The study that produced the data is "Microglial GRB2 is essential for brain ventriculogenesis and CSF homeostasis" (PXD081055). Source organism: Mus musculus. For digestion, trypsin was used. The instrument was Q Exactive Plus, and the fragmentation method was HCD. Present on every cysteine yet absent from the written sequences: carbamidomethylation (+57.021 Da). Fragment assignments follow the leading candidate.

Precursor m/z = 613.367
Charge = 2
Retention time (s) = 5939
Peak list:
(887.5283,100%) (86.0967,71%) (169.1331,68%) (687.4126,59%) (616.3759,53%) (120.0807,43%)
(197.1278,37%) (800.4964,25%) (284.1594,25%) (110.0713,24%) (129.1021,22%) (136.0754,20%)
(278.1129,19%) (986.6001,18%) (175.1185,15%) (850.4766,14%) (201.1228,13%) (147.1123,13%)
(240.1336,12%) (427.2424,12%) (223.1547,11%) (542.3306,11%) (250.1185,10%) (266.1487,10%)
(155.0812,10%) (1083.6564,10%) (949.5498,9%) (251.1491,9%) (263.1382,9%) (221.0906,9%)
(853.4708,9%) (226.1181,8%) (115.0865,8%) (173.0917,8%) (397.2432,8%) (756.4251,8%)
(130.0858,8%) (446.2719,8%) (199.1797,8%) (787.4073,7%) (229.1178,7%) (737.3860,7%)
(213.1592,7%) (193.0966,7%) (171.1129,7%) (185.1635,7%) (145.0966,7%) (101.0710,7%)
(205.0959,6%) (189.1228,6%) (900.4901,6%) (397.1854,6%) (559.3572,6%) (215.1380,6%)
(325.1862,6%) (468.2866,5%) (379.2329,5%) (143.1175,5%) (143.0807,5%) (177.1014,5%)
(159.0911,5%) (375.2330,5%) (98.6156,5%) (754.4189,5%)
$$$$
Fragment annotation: 86.0967: Imm-L/I; 115.0865: a2; 143.0807: b2; 143.1175: int. GL-CO; 145.0966: int. AT-CO; 155.0812: int. AT-H2O; 169.1331: int. PV-CO; 171.1129: int. GL; 173.0917: int. AT; 175.1185: y1; 197.1278: int. PV; 201.1228: int. SL; 240.1336: b3; 266.1487: int. PVS-H2O; 284.1594: int. PVS; 375.2330: y3; 397.2432: int. PVSL; 446.2719: y4; 542.3306: y11++; 559.3572: y5; 616.3759: y6; 687.4126: y7; 800.4964: y8; 887.5283: y9; 986.6001: y10; 1083.6564: y11
Peptide: AAPVSLAGLATVR
Confidence: 0.99
Calculated monoisotopic mass: 1224.7190 Da | Bond coverage: 10 of 12 | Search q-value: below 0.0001 | Protein's organism: Mus musculus | Precursor neutral mass: 1224.719 Da | Order not shown by the fragments: T11-V12